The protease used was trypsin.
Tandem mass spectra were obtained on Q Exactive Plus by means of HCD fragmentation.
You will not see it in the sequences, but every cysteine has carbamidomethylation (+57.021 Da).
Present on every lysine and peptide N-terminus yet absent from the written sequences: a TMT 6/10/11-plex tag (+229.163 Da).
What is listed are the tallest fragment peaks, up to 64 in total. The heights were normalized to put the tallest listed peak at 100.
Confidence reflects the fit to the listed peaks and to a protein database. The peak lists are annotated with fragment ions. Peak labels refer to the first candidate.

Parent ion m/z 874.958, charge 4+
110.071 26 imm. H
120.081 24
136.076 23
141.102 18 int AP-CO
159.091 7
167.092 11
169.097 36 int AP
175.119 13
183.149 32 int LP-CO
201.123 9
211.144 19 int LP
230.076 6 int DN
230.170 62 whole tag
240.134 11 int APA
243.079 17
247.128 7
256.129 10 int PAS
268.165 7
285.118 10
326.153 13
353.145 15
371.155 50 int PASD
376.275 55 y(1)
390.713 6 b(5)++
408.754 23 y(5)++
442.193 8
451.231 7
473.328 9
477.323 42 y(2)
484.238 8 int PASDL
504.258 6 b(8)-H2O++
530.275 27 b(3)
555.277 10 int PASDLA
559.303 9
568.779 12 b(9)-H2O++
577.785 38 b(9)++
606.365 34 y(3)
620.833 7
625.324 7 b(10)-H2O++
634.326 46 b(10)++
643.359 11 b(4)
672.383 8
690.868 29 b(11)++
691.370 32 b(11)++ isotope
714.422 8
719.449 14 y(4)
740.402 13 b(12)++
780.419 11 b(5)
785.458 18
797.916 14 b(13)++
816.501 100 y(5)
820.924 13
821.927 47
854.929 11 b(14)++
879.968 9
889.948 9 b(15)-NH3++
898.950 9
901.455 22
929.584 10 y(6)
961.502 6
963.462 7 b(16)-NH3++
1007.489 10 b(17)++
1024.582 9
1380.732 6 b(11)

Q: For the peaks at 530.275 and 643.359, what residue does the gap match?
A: The interval measures 113.084 and matches leucine or isoleucine (L/I), residue mass 113.084.

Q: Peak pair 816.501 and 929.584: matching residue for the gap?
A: That is a gap of 113.083, so it matches leucine or isoleucine (L/I) (residue mass 113.084).

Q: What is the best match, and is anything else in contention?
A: NADLHSGTELIVDNSM[Oxidation]APASDLALPLETK (0.99)

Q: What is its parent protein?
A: Microtubule-associated protein 4 (Map4, P27546), residues 529 to 557.